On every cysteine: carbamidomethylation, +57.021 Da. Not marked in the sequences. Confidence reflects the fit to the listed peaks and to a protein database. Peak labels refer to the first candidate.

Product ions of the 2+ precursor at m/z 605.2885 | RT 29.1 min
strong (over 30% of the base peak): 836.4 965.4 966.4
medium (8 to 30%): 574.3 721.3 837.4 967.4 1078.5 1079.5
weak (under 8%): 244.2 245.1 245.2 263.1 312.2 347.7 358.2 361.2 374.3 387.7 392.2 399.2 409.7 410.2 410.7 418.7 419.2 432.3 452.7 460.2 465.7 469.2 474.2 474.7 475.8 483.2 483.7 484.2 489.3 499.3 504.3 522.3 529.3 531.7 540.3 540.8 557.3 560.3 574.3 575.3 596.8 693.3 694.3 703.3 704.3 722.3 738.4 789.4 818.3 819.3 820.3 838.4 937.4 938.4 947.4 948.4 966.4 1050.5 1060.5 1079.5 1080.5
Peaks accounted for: 245.2 y2 +LL; 460.2 b4; 574.3 b5 +N; 721.3 b6 +F; 836.4 b7 +D; 965.4 b8 +E; 1078.5 b9 +L; 557.3 b5-NH3; 704.3 b6-NH3; 819.3 b7-NH3; 693.3 a6; 937.4 a8; 722.3 b6 isotope; 820.3 b7-NH3 isotope; 837.4 b7 isotope; 1079.5 b9 isotope
Best hit: RSSENFDELL (confidence 0.99)
Theoretical neutral mass: 1208.5673 Da
Mass error: -4.0 ppm
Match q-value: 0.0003
Termini: one end was not made by the enzyme
Residues the ladder does not order: R1-E4

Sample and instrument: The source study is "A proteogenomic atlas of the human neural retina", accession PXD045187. The sample was obtained from Homo sapiens. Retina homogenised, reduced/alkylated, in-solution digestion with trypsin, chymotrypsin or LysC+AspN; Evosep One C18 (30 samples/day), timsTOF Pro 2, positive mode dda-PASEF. Sample details: material: neural retina; clinical group: healthy (no visual impairment). Protein digestion was performed with chymotrypsin. Instrument: timsTOF Pro 2. Expect fragment mass errors of up to 0.5 m/z.